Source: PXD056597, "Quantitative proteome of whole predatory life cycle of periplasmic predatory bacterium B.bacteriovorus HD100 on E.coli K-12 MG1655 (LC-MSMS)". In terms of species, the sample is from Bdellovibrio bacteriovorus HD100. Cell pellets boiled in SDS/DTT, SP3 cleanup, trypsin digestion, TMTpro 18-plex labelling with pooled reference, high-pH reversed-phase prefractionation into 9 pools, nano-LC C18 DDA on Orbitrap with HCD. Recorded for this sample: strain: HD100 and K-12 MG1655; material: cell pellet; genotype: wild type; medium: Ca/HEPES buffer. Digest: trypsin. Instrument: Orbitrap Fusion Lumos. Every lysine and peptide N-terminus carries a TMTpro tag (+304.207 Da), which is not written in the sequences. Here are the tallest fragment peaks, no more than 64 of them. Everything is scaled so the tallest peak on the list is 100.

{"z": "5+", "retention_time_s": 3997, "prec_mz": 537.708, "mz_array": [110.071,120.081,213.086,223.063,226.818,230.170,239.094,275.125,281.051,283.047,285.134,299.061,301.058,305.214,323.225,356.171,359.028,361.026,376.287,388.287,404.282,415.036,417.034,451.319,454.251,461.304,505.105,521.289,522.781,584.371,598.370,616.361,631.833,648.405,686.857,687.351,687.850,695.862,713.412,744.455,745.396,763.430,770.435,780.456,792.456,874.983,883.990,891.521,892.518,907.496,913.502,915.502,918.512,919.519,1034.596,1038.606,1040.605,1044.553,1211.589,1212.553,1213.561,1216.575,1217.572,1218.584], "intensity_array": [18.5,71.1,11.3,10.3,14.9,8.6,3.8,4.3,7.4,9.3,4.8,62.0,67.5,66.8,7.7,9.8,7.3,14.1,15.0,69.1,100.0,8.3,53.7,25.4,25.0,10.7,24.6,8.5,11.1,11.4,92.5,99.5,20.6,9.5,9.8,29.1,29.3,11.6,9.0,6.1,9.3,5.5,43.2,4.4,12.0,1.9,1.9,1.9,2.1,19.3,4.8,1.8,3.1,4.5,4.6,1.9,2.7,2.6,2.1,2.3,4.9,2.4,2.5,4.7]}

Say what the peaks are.
110.071: immonium H, 120.081: immonium F, 213.086: PD internal, 275.125: HH internal, 285.134: FH internal, 305.214: cleaved tag, 356.171: AFH internal, 376.287: a1, 404.282: b1, 451.319: y1, 454.251: y5(2+), 522.781: y6(2+), 598.370: b5(2+), 616.361: b3, 631.833: y8(2+), 686.857: y9-18(2+), 687.351: y9-17(2+), 687.850: y9-17(2+) iso1, 695.862: y9(2+), 713.412: y3, 745.396: y10(2+), 763.430: b4, 770.435: y4, 792.456: PDFK internal, 891.521: PDFKV internal, 892.518: PDFKV internal iso1, 907.496: y5, 1044.553: y6

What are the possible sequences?
VPDFKVQAFHHGDFK
Confidence: 99%